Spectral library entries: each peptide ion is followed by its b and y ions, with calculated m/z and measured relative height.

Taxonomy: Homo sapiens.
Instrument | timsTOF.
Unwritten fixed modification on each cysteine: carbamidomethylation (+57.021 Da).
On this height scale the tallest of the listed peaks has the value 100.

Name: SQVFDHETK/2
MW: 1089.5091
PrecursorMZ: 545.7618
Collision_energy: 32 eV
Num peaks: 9
216.0979 69 b2+
248.1605 54 y2+
315.1663 66 b3+
377.2031 100 y3+
514.2620 97 y4+
629.2889 27 y5+
776.3574 37 y6+
875.4258 36 y7+
944.4108 68 b8+

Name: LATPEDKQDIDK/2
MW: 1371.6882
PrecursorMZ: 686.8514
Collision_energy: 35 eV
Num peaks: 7
262.1397 100 y2+
375.2238 83 y3+
490.2508 81 y4+
618.3093 85 y5+
627.2985 70 b6+
998.4789 52 b9+
1087.5266 30 y9+

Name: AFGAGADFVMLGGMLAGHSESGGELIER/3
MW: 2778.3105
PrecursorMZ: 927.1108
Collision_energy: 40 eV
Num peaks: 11
475.2299 26 b6+
590.2569 44 b7+
737.3253 49 b8+
836.3937 51 b9+
967.4342 39 b10+
972.4693 8 y19++
1022.0035 57 y20++
1076.5219 57 y10+
1153.0511 100 y22++
1217.0804 60 y24++
1270.6022 40 y12+

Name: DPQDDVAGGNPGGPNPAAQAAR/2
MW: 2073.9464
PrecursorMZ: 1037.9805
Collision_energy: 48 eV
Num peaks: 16
317.1932 100 y3+
445.2518 23 y4+
456.1725 61 b4+
571.1995 73 b5+
587.3260 74 y6+
670.2679 72 b6+
684.3787 49 y7+
741.3050 82 b7+
798.3264 45 b8+
895.4744 56 y9+
952.4959 43 y10+
969.3908 26 b10+
1106.5702 57 y12+
1220.6130 32 y13+
1334.6560 63 y15+
1391.5822 9 b15+

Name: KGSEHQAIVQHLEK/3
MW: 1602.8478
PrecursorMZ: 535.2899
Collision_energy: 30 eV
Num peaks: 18
334.1616 70 b6++
369.6801 53 b7++
389.2395 88 y3+
402.1983 49 b4+
469.2769 7 y8++
475.7563 76 b9++
526.2984 55 y4+
539.2573 100 b5+
601.8356 53 y10++
654.3569 55 y5+
664.8571 75 b12++
738.3529 19 b7+
738.3837 78 y13++
753.4254 89 y6+
851.4370 16 b8+
866.5094 42 y7+
937.5466 89 y8+
950.5054 35 b9+

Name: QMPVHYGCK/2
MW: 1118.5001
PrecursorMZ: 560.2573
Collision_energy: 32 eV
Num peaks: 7
307.1435 29 y2+
364.1649 53 y3+
527.2283 71 y4+
664.2872 69 y5+
763.3556 36 y6+
860.4083 100 y7+
991.4488 8 y8+

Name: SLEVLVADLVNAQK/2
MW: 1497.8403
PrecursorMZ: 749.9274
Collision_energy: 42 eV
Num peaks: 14
330.1660 82 b3+
346.2085 30 y3+
429.2344 49 b4+
460.2514 60 y4+
542.3184 66 b5+
559.3198 70 y5+
641.3868 29 b6+
672.4039 41 y6+
787.4308 32 y7+
858.4680 100 y8+
957.5364 45 y9+
1070.6205 48 y10+
1169.6888 51 y11+
1298.7314 12 y12+

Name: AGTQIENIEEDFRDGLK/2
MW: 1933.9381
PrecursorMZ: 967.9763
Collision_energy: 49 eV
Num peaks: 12
358.1721 100 b4+
471.2562 84 b5+
600.2988 41 b6+
714.3417 83 b7+
735.4148 57 y6+
827.4258 27 b8+
850.4418 55 y7+
979.4843 93 y8+
1085.5110 54 b10+
1108.5270 25 y9+
1221.6110 28 y10+
1464.6965 61 y12+

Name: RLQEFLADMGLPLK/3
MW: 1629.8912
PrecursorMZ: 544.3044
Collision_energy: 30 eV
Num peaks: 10
260.1969 70 y2+
357.2496 100 y3+
527.2936 54 b4+
527.3552 50 y5+
658.3956 41 y6+
674.3621 44 b5+
773.4226 39 y7+
787.4461 7 b6+
844.4597 6 y8+
973.5101 16 b8+

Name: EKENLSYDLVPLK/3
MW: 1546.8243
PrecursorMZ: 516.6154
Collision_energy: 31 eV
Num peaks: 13
258.1448 68 b2+
351.1768 73 b6++
357.2496 60 y3+
456.3181 54 y4+
501.2303 32 b4+
569.4021 47 y5+
596.2982 29 b10++
614.3144 75 b5+
684.4291 57 y6+
847.4924 100 y7+
934.5244 18 y8+
979.4367 37 b8+
1092.5208 32 b9+

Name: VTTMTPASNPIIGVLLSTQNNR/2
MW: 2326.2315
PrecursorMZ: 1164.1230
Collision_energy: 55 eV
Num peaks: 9
531.2634 73 y4+
534.2592 49 b5+
719.3431 30 y6+
789.3811 99 b8+
832.4272 90 y7+
903.4241 100 b9+
945.5112 49 y8+
1044.5796 59 y9+
1101.6011 59 y10+

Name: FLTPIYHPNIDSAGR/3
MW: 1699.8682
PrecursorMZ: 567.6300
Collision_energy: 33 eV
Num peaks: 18
261.1598 47 b2+
303.1775 31 y3+
362.2074 26 b3+
390.2096 43 y4+
415.2118 23 y8++
483.7412 32 y9++
505.2365 23 y5+
565.2729 37 y10++
618.3206 22 y6+
621.8149 31 y11++
656.3402 51 b11++
670.3413 29 y12++
720.8651 38 y13++
732.3635 59 y7+
829.4163 100 y8+
872.4665 9 b7+
966.4752 25 y9+
1129.5385 20 y10+

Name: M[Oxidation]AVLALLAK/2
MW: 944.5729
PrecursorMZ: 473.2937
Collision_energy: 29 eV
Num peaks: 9
318.1482 44 b3+
331.2340 84 y3+
444.3181 37 y4+
502.2694 50 b5+
515.3552 49 y5+
615.3535 48 b6+
628.4392 85 y6+
727.5076 50 y7+
798.5447 100 y8+

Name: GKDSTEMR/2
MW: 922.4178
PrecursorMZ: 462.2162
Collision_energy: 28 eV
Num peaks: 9
186.1237 60 b2+
301.1506 51 b3+
306.1594 83 y2+
388.1827 57 b4+
435.2020 45 y3+
536.2497 5 y4+
623.2817 100 y5+
738.3087 97 y6+
749.3134 28 b7+